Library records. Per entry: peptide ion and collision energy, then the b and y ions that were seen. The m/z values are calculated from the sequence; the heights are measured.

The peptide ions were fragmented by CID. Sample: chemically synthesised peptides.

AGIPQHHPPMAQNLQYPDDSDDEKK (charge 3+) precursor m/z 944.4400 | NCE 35
peak_mz: 892.438; relInt: 1000; annotation: b16^2
peak_mz: 1048.443; relInt: 930; annotation: y9
peak_mz: 810.907; relInt: 860; annotation: b15^2
peak_mz: 1045.970; relInt: 500; annotation: y18^2
peak_mz: 1211.506; relInt: 410; annotation: y10
peak_mz: 935.485; relInt: 360; annotation: b9
peak_mz: 690.336; relInt: 350; annotation: b13^2
peak_mz: 741.379; relInt: 330; annotation: b7
peak_mz: 746.878; relInt: 300; annotation: b14^2
peak_mz: 1055.992; relInt: 230; annotation: b19^2
peak_mz: 1295.585; relInt: 230; annotation: y22^2
peak_mz: 1279.056; relInt: 220; annotation: b23^2
peak_mz: 836.363; relInt: 210; annotation: y7
peak_mz: 998.478; relInt: 190; annotation: b18^2
peak_mz: 1214.535; relInt: 180; annotation: b22^2
peak_mz: 721.336; relInt: 170; annotation: y6
peak_mz: 1114.500; relInt: 170; annotation: y19^2
peak_mz: 1343.104; relInt: 120; annotation: b24^2
peak_mz: 883.397; relInt: 110; annotation: y15^2
peak_mz: 604.320; relInt: 90; annotation: b6
peak_mz: 519.277; relInt: 80; annotation: y4
peak_mz: 633.314; relInt: 70; annotation: b12^2
peak_mz: 533.766; relInt: 60; annotation: b10^2
peak_mz: 838.432; relInt: 60; annotation: b8
peak_mz: 1066.525; relInt: 60; annotation: b10
peak_mz: 1157.021; relInt: 60; annotation: b21^2
peak_mz: 1265.621; relInt: 60; annotation: b12
peak_mz: 1339.565; relInt: 60; annotation: y11
peak_mz: 404.250; relInt: 50; annotation: y3
peak_mz: 634.304; relInt: 40; annotation: y5
peak_mz: 670.286; relInt: 40; annotation: y11^2
peak_mz: 726.828; relInt: 40; annotation: y12^2
peak_mz: 783.850; relInt: 40; annotation: y13^2
peak_mz: 997.444; relInt: 40; annotation: y17^2
peak_mz: 1137.562; relInt: 40; annotation: b11
peak_mz: 1452.649; relInt: 40; annotation: y12
peak_mz: 606.257; relInt: 30; annotation: y10^2
peak_mz: 847.879; relInt: 30; annotation: y14^2
peak_mz: 951.390; relInt: 30; annotation: y8
peak_mz: 1183.029; relInt: 30; annotation: y20^2
peak_mz: 1379.664; relInt: 30; annotation: b13
peak_mz: 1380.638; relInt: 30; annotation: y24^2
peak_mz: 1492.748; relInt: 30; annotation: b14
peak_mz: 275.208; relInt: 20; annotation: y2
peak_mz: 467.261; relInt: 20; annotation: b5
peak_mz: 468.246; relInt: 20; annotation: b9^2
peak_mz: 524.725; relInt: 20; annotation: y9^2
peak_mz: 1352.127; relInt: 20; annotation: y23^2
peak_mz: 1566.692; relInt: 20; annotation: y13
peak_mz: 339.203; relInt: 10; annotation: b4
peak_mz: 371.193; relInt: 10; annotation: b7^2
peak_mz: 1099.508; relInt: 10; annotation: b20^2
peak_mz: 1247.059; relInt: 10; annotation: y21^2
peak_mz: 1783.870; relInt: 10; annotation: b16

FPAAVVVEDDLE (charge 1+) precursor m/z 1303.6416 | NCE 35
peak_mz: 1156.573; relInt: 1000; annotation: y11
peak_mz: 1043.504; relInt: 950; annotation: b10
peak_mz: 585.340; relInt: 380; annotation: b6
peak_mz: 928.477; relInt: 310; annotation: b9
peak_mz: 684.408; relInt: 280; annotation: b7
peak_mz: 813.451; relInt: 280; annotation: b8
peak_mz: 818.378; relInt: 140; annotation: y7
peak_mz: 486.271; relInt: 110; annotation: b5
peak_mz: 988.483; relInt: 110; annotation: y9
peak_mz: 917.446; relInt: 70; annotation: y8
peak_mz: 719.309; relInt: 50; annotation: y6
peak_mz: 1059.520; relInt: 50; annotation: y10
peak_mz: 620.241; relInt: 30; annotation: y5

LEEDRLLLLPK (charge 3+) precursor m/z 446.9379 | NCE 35
peak_mz: 548.840; relInt: 1000; annotation: y9^2
peak_mz: 613.361; relInt: 440; annotation: y10^2
peak_mz: 243.134; relInt: 110; annotation: b2
peak_mz: 470.334; relInt: 60; annotation: y4
peak_mz: 484.319; relInt: 60; annotation: y8^2
peak_mz: 435.240; relInt: 50; annotation: b7^2
peak_mz: 244.166; relInt: 40; annotation: y2
peak_mz: 357.250; relInt: 20; annotation: y3
peak_mz: 426.805; relInt: 20; annotation: y7^2
peak_mz: 756.389; relInt: 20; annotation: b6
peak_mz: 491.782; relInt: 10; annotation: b8^2
peak_mz: 583.418; relInt: 10; annotation: y5

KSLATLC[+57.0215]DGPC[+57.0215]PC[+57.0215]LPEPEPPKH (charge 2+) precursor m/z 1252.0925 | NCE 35
peak_mz: 1614.740; relInt: 1000; annotation: y14
peak_mz: 889.445; relInt: 710; annotation: b8
peak_mz: 478.277; relInt: 270; annotation: y4
peak_mz: 930.468; relInt: 270; annotation: y8
peak_mz: 1300.635; relInt: 270; annotation: y11
peak_mz: 1573.717; relInt: 270; annotation: b14
peak_mz: 1799.812; relInt: 250; annotation: b16
peak_mz: 1174.558; relInt: 200; annotation: b21^2
peak_mz: 1203.583; relInt: 170; annotation: y10
peak_mz: 704.373; relInt: 160; annotation: y6
peak_mz: 1557.719; relInt: 110; annotation: y13
peak_mz: 1188.045; relInt: 100; annotation: y21^2
peak_mz: 1460.633; relInt: 100; annotation: b13
peak_mz: 1889.798; relInt: 90; annotation: y16
peak_mz: 1043.552; relInt: 80; annotation: y9
peak_mz: 1729.767; relInt: 80; annotation: y15
peak_mz: 614.387; relInt: 50; annotation: b6
peak_mz: 1144.529; relInt: 50; annotation: y20^2
peak_mz: 946.466; relInt: 40; annotation: b9
peak_mz: 1087.987; relInt: 40; annotation: y19^2
peak_mz: 774.418; relInt: 30; annotation: b7
peak_mz: 807.874; relInt: 20; annotation: y14^2
peak_mz: 1052.469; relInt: 20; annotation: y18^2
peak_mz: 1110.510; relInt: 20; annotation: b20^2
peak_mz: 400.255; relInt: 10; annotation: b4
peak_mz: 1670.770; relInt: 10; annotation: b15

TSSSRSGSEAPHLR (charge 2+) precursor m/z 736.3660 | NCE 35
peak_mz: 593.352; relInt: 1000; annotation: y5
peak_mz: 879.380; relInt: 730; annotation: b9
peak_mz: 953.480; relInt: 360; annotation: y9
peak_mz: 522.315; relInt: 290; annotation: y4
peak_mz: 950.417; relInt: 250; annotation: b10
peak_mz: 1297.613; relInt: 210; annotation: b13
peak_mz: 866.448; relInt: 170; annotation: y8
peak_mz: 519.252; relInt: 120; annotation: b5
peak_mz: 592.768; relInt: 100; annotation: b12^2
peak_mz: 649.310; relInt: 80; annotation: b13^2
peak_mz: 1184.529; relInt: 80; annotation: b12
peak_mz: 642.326; relInt: 70; annotation: y12^2
peak_mz: 722.394; relInt: 70; annotation: y6
peak_mz: 606.284; relInt: 40; annotation: b6
peak_mz: 663.306; relInt: 40; annotation: b7
peak_mz: 750.338; relInt: 40; annotation: b8
peak_mz: 809.426; relInt: 40; annotation: y7
peak_mz: 425.262; relInt: 30; annotation: y3
peak_mz: 555.294; relInt: 30; annotation: y10^2
peak_mz: 598.810; relInt: 30; annotation: y11^2
peak_mz: 1047.470; relInt: 30; annotation: b11
peak_mz: 288.203; relInt: 20; annotation: y2
peak_mz: 475.712; relInt: 20; annotation: b10^2
peak_mz: 524.239; relInt: 20; annotation: b11^2
peak_mz: 477.244; relInt: 10; annotation: y9^2
peak_mz: 685.842; relInt: 10; annotation: y13^2

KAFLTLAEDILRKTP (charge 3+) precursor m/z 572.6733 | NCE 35
peak_mz: 794.459; relInt: 1000; annotation: y14^2
peak_mz: 561.340; relInt: 830; annotation: b5
peak_mz: 800.975; relInt: 700; annotation: b14^2
peak_mz: 758.940; relInt: 520; annotation: y13^2
peak_mz: 495.269; relInt: 360; annotation: b9^2
peak_mz: 551.811; relInt: 320; annotation: b10^2
peak_mz: 750.451; relInt: 220; annotation: b13^2
peak_mz: 628.864; relInt: 160; annotation: y11^2
peak_mz: 437.755; relInt: 130; annotation: b8^2
peak_mz: 686.403; relInt: 120; annotation: b12^2
peak_mz: 364.245; relInt: 100; annotation: y6^2
peak_mz: 460.292; relInt: 100; annotation: b4
peak_mz: 685.406; relInt: 100; annotation: y12^2
peak_mz: 421.758; relInt: 90; annotation: y7^2
peak_mz: 727.482; relInt: 90; annotation: y6
peak_mz: 674.424; relInt: 80; annotation: b6
peak_mz: 989.530; relInt: 80; annotation: b9
peak_mz: 217.118; relInt: 70; annotation: y2
peak_mz: 486.280; relInt: 70; annotation: y8^2
peak_mz: 521.798; relInt: 70; annotation: y9^2
peak_mz: 373.234; relInt: 40; annotation: b7^2
peak_mz: 614.398; relInt: 40; annotation: y5
peak_mz: 745.461; relInt: 40; annotation: b7
peak_mz: 501.314; relInt: 30; annotation: y4
peak_mz: 842.509; relInt: 30; annotation: y7
peak_mz: 971.552; relInt: 30; annotation: y8
peak_mz: 230.650; relInt: 20; annotation: b4^2
peak_mz: 347.208; relInt: 20; annotation: b3
peak_mz: 578.340; relInt: 20; annotation: y10^2
peak_mz: 608.353; relInt: 20; annotation: b11^2
peak_mz: 1042.589; relInt: 20; annotation: y9
peak_mz: 1371.799; relInt: 20; annotation: b12
peak_mz: 200.139; relInt: 10; annotation: b2
peak_mz: 874.503; relInt: 10; annotation: b8

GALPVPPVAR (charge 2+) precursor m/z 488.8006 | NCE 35
peak_mz: 368.229; relInt: 1000; annotation: y7^2
peak_mz: 735.451; relInt: 310; annotation: y7
peak_mz: 539.330; relInt: 130; annotation: y5
peak_mz: 424.771; relInt: 110; annotation: y8^2
peak_mz: 242.150; relInt: 70; annotation: b3
peak_mz: 438.271; relInt: 70; annotation: b5
peak_mz: 270.169; relInt: 40; annotation: y5^2

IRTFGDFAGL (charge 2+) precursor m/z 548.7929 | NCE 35
peak_mz: 908.462; relInt: 1000; annotation: b8
peak_mz: 483.246; relInt: 690; annotation: b9^2
peak_mz: 837.425; relInt: 300; annotation: b7
peak_mz: 965.484; relInt: 300; annotation: b9
peak_mz: 189.123; relInt: 210; annotation: y2
peak_mz: 454.735; relInt: 190; annotation: b8^2
peak_mz: 690.357; relInt: 160; annotation: b6
peak_mz: 518.309; relInt: 140; annotation: b4
peak_mz: 407.229; relInt: 110; annotation: y4
peak_mz: 827.393; relInt: 100; annotation: y8
peak_mz: 260.160; relInt: 90; annotation: y3
peak_mz: 270.192; relInt: 60; annotation: b2
peak_mz: 492.251; relInt: 60; annotation: y9^2
peak_mz: 419.216; relInt: 50; annotation: b7^2
peak_mz: 522.256; relInt: 40; annotation: y5
peak_mz: 371.240; relInt: 30; annotation: b3
peak_mz: 575.330; relInt: 30; annotation: b5
peak_mz: 579.277; relInt: 30; annotation: y6
peak_mz: 726.346; relInt: 30; annotation: y7
peak_mz: 983.495; relInt: 20; annotation: y9